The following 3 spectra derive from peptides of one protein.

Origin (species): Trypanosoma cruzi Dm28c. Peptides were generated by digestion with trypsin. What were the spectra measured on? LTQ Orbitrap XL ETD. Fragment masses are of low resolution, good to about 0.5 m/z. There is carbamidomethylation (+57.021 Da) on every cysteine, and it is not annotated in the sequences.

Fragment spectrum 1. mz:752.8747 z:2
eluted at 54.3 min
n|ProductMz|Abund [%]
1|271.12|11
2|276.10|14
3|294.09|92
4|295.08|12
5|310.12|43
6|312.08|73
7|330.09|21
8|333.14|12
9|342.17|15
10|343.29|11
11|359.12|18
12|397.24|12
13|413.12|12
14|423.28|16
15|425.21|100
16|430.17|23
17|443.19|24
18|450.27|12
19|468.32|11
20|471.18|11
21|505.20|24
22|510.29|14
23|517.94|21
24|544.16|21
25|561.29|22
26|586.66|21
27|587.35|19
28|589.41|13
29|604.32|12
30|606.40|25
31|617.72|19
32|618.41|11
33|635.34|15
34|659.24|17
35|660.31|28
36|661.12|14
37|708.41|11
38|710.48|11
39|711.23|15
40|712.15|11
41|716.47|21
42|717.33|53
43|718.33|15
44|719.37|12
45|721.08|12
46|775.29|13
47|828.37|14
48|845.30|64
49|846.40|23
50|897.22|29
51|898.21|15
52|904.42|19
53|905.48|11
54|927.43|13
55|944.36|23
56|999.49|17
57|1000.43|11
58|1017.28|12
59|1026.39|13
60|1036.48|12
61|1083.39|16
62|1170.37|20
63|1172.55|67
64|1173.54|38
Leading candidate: QGFPMVQGVMAPSR
How sure: very high
Fragment annotation: 359.12 (y3+), 717.33 (y7+), 845.30 (y8+), 423.28 (y8++), 1172.55 (y11+), 333.14 (b3+), 342.17 (y3-NH3+), 413.12 (b4-NH3+), 544.16 (b5-NH3+), 430.17 (b4+ or y4+), 561.29 (y5+ or b5+), 660.31 (y6+ or b6+), 828.37 (b8-NH3+ or y8-NH3+), 927.43 (b9-NH3+ or y9-NH3+), 944.36 (y9+ or b9+), 718.33 (y7+ isotope), 846.40 (y8+ isotope), 1173.54 (y11+ isotope)

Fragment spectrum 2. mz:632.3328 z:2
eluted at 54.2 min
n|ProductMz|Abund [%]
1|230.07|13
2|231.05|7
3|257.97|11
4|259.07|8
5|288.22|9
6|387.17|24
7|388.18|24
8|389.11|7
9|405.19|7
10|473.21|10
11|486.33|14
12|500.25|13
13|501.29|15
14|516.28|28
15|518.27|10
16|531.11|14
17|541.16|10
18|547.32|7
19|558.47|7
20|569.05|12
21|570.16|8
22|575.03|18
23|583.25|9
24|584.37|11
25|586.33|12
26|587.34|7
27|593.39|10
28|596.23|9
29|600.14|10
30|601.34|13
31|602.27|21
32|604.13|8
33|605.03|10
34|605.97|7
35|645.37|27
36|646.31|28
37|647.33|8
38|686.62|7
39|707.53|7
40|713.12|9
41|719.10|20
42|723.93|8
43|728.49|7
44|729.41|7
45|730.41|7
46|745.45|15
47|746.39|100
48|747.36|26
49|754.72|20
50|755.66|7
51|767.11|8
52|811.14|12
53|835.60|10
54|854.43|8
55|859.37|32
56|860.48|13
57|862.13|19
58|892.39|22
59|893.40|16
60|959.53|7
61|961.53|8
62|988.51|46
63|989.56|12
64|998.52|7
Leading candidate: QFEITEEVLR
How sure: very high
Fragment annotation: 288.22 (y2+), 516.28 (y4+), 645.37 (y5+), 746.39 (y6+), 859.37 (y7+), 988.51 (y8+), 405.19 (b3+), 518.27 (b4+), 728.49 (y6-H2O+), 729.41 (y6-NH3+), 388.18 (b3-NH3+), 500.25 (b4-H2O+), 501.29 (b4-NH3+), 601.34 (b5-H2O+), 602.27 (b5-NH3+), 730.41 (b6-H2O+), 959.53 (b8-NH3+), 387.17 (b3-H2O+ or y3+), 389.11 (b3-NH3+ isotope), 747.36 (y6+ isotope), 860.48 (y7+ isotope), 989.56 (y8+ isotope)

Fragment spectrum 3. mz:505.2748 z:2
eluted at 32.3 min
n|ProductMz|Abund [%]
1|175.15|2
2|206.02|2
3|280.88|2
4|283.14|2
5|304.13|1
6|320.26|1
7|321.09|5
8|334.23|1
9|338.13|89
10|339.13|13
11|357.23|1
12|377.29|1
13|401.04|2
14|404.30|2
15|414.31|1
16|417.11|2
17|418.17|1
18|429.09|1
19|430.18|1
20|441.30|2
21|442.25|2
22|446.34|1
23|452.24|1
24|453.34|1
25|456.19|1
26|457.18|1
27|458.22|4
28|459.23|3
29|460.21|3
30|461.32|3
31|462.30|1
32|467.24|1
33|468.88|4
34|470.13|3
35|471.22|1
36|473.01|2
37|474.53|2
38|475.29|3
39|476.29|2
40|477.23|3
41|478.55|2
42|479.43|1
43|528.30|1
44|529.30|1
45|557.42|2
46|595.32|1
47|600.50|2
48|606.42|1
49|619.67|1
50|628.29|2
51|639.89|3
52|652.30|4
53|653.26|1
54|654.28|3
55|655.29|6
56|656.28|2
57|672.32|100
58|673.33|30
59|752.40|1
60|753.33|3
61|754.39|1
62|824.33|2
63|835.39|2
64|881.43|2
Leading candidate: RVSLTDYR
How sure: very high
Fragment annotation: 175.15 (y1+), 338.13 (y2+), 672.32 (b6+), 321.09 (y2-NH3+), 654.28 (b6-H2O+), 655.29 (b6-NH3+), 656.28 (b6-NH3+ isotope), 673.33 (b6+ isotope)

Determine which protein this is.
40S ribosomal protein S6 (TCDM_07959, V5B8X2).

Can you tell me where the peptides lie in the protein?
QFEITEEVLR (15-24), RVSLTDYR (25-32), QGFPMVQGVMAPSR (60-73).

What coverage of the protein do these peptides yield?
A total of 32 of 250 residues (13%).